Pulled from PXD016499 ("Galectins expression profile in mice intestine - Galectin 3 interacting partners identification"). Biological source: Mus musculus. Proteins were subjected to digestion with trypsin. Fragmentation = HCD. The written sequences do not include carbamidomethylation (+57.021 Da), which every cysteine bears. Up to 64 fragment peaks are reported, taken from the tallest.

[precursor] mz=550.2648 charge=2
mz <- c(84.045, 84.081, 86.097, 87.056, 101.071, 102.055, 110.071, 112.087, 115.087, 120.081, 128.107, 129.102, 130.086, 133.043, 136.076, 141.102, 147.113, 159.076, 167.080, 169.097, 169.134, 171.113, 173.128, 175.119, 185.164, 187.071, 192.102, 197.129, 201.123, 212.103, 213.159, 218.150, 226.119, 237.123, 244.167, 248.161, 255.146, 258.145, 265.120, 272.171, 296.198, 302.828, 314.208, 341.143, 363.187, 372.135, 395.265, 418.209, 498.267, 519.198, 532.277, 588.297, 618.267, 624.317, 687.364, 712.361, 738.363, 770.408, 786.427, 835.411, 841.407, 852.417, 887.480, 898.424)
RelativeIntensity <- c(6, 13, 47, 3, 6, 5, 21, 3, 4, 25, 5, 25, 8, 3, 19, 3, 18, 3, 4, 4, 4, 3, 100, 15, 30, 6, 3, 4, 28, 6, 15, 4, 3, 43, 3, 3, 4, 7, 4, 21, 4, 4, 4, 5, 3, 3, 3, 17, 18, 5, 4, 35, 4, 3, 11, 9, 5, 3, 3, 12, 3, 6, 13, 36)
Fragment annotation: y1 147.113, y2 218.150, y5 624.317, y6 738.363, y7 835.411, y7^2 418.209, b2 265.120, y1-18 129.102, y1-17 130.086, y2-17 201.123, a2 237.123, internal PNC 372.135, internal PNCF 519.198, internal PNCFV 618.267, imm. K-17 84.081, imm. N 87.056, imm. F 120.081, imm. C(cam) 133.043, imm. Y 136.076
Plausible peptides:
1. TYPNCFVAK | 98%
Modified residues: only the fixed ones
Elemental formula: C50H74N12O14S
Explained intensity: 32%
Bond coverage: 5 of 8
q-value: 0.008
Measured neutral mass: 1098.515 Da
Order taken from the database: T1-Y2, C5-V7
Further peaks fit a co-eluting peptide: IVTVVPQDTK (2+, m/z 550.32): b2 213.159, y2 248.161, b3 314.208, y3 363.187, y5 588.297, y6 687.364, y8 887.480